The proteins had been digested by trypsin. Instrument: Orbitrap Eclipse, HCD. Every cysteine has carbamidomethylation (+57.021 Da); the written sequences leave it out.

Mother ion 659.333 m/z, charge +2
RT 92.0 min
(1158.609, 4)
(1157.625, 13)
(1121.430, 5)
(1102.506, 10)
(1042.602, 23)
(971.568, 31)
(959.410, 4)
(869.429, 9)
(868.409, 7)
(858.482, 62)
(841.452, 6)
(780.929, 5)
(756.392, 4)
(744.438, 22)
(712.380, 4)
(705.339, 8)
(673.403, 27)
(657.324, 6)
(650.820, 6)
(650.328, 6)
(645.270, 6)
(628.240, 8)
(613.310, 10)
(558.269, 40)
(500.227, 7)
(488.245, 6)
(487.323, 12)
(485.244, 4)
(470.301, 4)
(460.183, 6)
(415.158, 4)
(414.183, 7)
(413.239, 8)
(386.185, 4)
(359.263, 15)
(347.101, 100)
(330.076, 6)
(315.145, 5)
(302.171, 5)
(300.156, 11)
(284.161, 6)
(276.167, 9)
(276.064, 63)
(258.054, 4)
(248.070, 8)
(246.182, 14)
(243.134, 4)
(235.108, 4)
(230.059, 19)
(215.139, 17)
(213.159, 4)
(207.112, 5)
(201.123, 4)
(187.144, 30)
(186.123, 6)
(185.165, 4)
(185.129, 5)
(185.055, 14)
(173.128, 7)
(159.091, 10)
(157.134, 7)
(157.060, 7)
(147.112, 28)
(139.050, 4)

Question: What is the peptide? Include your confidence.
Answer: CDALNAWQLVK
Chance of being right: 99%
Also possible: -

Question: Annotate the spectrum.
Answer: 347.10 [b3+] | 276.06 [b2+] | 858.48 [y7+] | 971.57 [y8+] | 147.11 [y1+] | 673.40 [y5+] | 1042.60 [y9+] | 744.44 [y6+] | 359.26 [y3+] | 246.18 [y2+] | 1157.63 [y10+] | 487.32 [y4+] | 300.16 [internal DAL] | 159.09 [imm W] | 628.24 [b6-NH3+] | 248.07 [a2+] | 157.13 [internal AL-CO] | 500.23 [internal NAWQ] | 645.27 [b6+] | 650.33 [parent-H2O++] | 650.82 [parent-NH3++] | 841.45 [y7-NH3+] | 460.18 [b4+] | 315.15 [internal WQ] | 185.13 [internal AL] | 213.16 [internal LV] | 470.30 [y4-NH3+] | 258.05 [b2-H2O+] | 959.41 [b8+] | 185.17 [internal LV-CO]

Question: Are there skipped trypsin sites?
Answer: Zero missed sites.

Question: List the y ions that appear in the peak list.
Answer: y1, y2, y3, y4, y5, y6, y7, y8, y9 and y10.

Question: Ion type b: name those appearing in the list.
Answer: b2, b3, b4, b6 and b8.

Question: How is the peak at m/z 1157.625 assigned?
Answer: Peak at m/z 1157.625, assigned y10+: the last 10 residues (DALNAWQLVK), charge 1+.